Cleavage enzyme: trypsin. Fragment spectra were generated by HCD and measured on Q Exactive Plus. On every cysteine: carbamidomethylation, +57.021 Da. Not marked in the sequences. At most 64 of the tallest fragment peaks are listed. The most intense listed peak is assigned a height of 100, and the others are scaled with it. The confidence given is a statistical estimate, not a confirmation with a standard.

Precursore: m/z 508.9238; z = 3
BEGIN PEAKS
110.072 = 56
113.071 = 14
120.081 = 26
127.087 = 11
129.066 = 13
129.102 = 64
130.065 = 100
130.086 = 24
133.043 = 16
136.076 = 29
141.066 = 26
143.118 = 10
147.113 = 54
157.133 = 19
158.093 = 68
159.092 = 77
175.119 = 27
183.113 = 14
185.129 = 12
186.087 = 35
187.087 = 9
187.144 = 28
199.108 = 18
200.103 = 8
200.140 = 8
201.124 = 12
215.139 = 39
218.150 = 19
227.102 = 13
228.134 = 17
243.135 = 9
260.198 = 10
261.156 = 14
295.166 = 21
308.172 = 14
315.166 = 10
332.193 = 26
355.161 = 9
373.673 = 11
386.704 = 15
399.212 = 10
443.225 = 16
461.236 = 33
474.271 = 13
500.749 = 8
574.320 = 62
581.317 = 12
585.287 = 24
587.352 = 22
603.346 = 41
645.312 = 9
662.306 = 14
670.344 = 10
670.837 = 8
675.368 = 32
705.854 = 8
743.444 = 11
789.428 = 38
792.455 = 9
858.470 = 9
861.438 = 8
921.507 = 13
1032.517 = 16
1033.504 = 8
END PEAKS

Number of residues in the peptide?
Residues: 14.

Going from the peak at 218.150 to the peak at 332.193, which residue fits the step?
For a gap of 114.043, the match is asparagine (N), with residue mass 114.043.

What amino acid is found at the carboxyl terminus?
Residue: lysine (K).

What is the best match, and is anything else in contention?
NAGLHGNWTLENAK
Confidence: very high

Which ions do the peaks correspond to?
imm(W) (159.09) | a2 (158.09) | y1-H2O (129.10) | y5 (574.32) | imm(H) (110.07) | y1 (147.11) | int TL (215.14) | b2 (186.09) | y4 (461.24) | y6 (675.37) | int TL-CO (187.14) | y3 (332.19) | y1-NH3 (130.09) | y10++ (585.29) | y2 (218.15) | y9 (1032.52) | y4-H2O (443.23) | int GLH (308.17) | int AG (129.07) | y2-NH3 (201.12) | y12++ (670.34) | y3-NH3 (315.17) | int LE (243.14) | y13++ (705.85) | y2-H2O (200.14)